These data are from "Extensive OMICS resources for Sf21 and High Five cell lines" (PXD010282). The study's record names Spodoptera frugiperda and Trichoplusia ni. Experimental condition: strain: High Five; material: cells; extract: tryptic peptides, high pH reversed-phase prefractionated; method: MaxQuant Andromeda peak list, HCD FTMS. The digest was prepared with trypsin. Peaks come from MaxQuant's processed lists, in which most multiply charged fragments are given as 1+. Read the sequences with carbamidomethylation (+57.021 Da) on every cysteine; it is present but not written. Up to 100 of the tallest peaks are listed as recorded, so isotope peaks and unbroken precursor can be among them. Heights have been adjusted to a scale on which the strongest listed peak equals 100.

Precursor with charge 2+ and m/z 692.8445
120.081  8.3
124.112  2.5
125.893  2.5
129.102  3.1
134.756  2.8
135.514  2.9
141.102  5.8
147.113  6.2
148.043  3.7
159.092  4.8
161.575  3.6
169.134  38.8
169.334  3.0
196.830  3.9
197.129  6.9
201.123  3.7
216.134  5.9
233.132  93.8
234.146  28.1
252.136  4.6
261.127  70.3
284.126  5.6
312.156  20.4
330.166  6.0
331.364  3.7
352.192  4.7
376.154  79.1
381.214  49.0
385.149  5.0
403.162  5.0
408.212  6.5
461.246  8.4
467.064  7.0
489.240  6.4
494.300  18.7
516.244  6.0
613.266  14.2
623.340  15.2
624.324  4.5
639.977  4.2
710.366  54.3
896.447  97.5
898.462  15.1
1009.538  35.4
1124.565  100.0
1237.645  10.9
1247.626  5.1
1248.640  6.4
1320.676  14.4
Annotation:
147.113 → y1 +K
234.146 → y2 +S
381.214 → y3 +F
494.300 → y4 +I
623.340 → y5 +E
710.366 → y6 +S
896.447 → y7 +W
1009.538 → y8 +I
1124.565 → y9 +D
1237.645 → y10 +L
261.127 → b2 +M(+15.99)L
376.154 → b3 +D
489.240 → b4 +I
129.102 → y1-H2O
216.134 → y2-H2O
197.129 → b2-CH4SO
312.156 → b3-CH4SO
233.132 → a2
461.246 → a4
330.166 → internal SEI
385.149 → internal WSE-H2O
403.162 → internal WSE
516.244 → internal IWSE
120.081 → F immonium
159.092 → W immonium
Candidates, best first:
* M(+15.99)LDIWSEIFSK - confident
Calculated monoisotopic mass: 1383.6744 Da | Precursor error: +0.0 ppm | Cleavages seen: 10 of 10 | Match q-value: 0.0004 | Precursor neutral mass: 1383.674 Da | Stretches of unproven order: none